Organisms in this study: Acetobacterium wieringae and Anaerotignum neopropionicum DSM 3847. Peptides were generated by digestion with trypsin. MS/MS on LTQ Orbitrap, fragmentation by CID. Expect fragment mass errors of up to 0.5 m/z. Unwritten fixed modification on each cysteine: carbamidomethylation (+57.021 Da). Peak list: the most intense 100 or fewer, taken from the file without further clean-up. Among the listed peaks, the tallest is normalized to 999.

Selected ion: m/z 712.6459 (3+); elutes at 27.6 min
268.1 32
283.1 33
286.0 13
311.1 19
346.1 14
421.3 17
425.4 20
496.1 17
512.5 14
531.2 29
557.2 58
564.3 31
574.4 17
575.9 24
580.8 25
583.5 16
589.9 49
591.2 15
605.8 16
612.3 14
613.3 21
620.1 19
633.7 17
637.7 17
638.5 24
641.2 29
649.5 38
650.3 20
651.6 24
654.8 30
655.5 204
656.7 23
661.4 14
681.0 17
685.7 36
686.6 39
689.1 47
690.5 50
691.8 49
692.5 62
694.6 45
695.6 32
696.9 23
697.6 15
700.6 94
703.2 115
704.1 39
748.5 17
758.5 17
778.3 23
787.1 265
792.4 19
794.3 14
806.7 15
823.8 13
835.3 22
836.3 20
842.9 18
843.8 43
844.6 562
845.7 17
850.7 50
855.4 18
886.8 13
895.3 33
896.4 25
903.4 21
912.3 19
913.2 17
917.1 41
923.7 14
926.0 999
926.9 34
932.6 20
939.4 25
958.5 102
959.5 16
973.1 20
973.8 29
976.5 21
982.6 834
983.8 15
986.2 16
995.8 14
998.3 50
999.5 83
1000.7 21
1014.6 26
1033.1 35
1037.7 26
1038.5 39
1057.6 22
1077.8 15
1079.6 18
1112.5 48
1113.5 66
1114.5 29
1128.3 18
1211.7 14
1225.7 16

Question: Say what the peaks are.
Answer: y16++ (926.0) | y17++ (982.6) | y15++ (844.6) | y14++ (787.1) | y17+++ (655.5) | y8 (958.5) | b11++ (589.9) | y18++ (1033.1) | b5 (564.3) | y5 (641.2) | y9 (1057.6) | y8 13C (959.5)

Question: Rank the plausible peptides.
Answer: ATLYDGSYHAVDSDEMSFK, probability 0.99